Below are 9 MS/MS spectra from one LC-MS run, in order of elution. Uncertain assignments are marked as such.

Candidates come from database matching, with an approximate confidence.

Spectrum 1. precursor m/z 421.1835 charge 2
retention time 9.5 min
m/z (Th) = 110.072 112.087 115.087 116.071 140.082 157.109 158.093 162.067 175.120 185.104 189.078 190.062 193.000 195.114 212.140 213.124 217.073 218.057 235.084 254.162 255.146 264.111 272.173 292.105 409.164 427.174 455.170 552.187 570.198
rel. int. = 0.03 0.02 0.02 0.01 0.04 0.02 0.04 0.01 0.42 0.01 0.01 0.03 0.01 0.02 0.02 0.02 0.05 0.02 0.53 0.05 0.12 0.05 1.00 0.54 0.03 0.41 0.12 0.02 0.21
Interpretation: unidentified

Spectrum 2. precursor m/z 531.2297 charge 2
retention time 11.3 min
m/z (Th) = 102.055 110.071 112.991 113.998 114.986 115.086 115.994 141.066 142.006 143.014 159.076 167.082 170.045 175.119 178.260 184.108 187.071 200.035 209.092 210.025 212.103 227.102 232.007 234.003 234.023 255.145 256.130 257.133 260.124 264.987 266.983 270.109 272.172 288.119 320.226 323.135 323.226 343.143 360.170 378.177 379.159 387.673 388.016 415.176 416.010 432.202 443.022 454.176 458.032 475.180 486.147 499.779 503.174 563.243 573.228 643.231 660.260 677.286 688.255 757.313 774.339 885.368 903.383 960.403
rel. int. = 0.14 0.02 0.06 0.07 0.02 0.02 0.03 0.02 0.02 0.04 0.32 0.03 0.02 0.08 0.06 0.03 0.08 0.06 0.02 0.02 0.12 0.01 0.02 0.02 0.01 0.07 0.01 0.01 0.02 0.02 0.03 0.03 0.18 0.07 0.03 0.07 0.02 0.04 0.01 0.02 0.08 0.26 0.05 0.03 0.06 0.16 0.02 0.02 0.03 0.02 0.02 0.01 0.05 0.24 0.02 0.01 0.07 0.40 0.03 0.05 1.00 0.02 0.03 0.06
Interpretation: none found

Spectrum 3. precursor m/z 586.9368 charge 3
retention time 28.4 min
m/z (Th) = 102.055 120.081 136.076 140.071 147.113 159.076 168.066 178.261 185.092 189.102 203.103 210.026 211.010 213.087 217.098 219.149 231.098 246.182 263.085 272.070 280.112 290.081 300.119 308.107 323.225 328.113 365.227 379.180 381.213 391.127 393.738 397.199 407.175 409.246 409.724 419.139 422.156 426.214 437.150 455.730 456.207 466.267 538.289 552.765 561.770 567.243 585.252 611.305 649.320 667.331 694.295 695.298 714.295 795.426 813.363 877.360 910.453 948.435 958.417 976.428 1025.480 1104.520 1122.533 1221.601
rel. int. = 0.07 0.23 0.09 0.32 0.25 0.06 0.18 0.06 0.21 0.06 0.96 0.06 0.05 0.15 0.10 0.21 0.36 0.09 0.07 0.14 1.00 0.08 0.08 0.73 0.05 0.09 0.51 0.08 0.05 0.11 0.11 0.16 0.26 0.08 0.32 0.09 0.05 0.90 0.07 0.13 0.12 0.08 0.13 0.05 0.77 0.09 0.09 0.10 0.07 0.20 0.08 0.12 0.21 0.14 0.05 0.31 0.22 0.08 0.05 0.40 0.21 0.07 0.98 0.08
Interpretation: no confident match

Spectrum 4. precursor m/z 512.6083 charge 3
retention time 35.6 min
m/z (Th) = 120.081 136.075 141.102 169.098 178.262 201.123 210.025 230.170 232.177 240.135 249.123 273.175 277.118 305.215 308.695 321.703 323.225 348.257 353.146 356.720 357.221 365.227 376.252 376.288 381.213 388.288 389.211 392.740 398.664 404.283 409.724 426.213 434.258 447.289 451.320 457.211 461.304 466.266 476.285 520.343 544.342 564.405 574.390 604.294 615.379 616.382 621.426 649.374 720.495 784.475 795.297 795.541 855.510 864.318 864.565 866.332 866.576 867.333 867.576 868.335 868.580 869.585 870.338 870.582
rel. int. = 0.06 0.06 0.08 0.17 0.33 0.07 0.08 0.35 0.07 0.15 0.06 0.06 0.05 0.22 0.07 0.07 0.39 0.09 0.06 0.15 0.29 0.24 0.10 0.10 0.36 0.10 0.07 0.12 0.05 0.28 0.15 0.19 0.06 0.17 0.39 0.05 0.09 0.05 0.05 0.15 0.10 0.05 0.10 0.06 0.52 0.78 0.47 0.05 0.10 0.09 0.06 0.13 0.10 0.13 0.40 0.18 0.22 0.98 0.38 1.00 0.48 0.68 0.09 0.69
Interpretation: unidentified

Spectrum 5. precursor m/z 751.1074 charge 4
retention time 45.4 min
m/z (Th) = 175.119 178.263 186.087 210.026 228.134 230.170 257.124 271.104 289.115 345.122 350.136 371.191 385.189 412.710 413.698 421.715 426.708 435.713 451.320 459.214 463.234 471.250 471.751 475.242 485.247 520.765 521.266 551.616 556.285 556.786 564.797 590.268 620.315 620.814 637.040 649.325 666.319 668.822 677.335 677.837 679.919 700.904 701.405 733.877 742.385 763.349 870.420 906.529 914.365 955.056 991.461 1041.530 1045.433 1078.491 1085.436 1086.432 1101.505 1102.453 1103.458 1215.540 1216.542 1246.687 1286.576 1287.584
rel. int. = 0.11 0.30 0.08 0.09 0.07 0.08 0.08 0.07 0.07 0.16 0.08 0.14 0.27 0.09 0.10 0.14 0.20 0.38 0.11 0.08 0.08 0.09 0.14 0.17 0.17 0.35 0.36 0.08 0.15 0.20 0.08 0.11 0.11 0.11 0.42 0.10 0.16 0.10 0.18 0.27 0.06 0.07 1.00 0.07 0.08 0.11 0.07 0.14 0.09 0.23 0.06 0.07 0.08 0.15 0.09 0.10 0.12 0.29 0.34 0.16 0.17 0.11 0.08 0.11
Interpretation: no reliable match

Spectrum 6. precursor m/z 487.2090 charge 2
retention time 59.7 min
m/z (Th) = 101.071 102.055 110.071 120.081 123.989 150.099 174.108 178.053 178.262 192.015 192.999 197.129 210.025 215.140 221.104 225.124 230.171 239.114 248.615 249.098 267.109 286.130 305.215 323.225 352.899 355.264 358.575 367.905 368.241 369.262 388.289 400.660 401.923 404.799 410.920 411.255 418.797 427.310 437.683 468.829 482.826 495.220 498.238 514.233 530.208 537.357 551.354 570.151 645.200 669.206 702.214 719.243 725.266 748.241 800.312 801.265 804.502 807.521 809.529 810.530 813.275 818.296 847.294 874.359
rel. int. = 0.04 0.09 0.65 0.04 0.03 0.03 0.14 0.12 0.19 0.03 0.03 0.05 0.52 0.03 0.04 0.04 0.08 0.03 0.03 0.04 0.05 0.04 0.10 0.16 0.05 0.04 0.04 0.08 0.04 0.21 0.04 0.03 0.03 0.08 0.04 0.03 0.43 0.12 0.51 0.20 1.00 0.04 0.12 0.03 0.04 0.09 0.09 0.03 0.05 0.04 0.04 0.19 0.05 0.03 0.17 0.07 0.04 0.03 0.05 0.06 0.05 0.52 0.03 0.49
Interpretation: no reliable match

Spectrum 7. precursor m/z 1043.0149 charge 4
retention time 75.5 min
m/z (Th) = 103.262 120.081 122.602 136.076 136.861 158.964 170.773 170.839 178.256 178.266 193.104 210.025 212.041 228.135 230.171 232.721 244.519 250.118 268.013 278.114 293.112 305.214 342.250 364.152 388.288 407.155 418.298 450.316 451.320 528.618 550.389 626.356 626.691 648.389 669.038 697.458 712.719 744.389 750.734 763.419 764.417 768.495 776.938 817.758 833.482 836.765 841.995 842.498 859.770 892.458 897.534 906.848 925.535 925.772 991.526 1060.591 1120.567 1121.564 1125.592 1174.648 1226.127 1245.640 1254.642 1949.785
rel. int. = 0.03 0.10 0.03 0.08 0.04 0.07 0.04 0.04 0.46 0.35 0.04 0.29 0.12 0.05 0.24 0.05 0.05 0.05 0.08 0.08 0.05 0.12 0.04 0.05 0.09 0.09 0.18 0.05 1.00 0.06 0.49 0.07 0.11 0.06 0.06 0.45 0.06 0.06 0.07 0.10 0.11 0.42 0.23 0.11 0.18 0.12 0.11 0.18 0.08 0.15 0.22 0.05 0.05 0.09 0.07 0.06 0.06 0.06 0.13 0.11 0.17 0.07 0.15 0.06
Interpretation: unidentified

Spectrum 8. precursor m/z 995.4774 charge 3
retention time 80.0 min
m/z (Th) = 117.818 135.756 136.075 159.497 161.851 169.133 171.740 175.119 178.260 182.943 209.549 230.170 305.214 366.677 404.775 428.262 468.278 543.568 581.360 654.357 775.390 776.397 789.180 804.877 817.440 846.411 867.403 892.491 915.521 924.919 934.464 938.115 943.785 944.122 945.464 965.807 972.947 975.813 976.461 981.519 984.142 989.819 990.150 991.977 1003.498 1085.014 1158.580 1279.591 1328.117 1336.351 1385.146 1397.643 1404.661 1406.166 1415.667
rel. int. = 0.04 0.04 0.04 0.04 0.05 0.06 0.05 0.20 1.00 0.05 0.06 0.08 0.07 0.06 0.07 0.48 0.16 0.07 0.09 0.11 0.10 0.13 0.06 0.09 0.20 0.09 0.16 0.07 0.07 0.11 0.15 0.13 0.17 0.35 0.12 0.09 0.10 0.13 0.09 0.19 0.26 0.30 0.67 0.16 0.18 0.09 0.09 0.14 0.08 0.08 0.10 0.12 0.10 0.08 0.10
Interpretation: unidentified

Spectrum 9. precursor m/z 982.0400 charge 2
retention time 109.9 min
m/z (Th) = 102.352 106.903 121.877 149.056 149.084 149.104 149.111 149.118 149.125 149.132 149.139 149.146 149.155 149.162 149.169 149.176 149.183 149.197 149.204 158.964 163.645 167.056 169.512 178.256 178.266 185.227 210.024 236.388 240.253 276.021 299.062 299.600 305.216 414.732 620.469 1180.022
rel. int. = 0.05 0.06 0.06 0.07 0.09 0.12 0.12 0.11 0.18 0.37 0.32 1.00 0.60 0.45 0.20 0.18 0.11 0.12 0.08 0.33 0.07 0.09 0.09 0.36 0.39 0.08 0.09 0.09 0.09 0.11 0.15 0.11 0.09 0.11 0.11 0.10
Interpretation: not identified

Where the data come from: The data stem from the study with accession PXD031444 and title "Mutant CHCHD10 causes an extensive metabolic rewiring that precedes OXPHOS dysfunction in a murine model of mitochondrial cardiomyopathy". In terms of species, the sample is from Mus musculus. Sample conditions: material: heart. Protein digestion was performed with trypsin. Spectra from Orbitrap Fusion Lumos, fragmentation method HCD.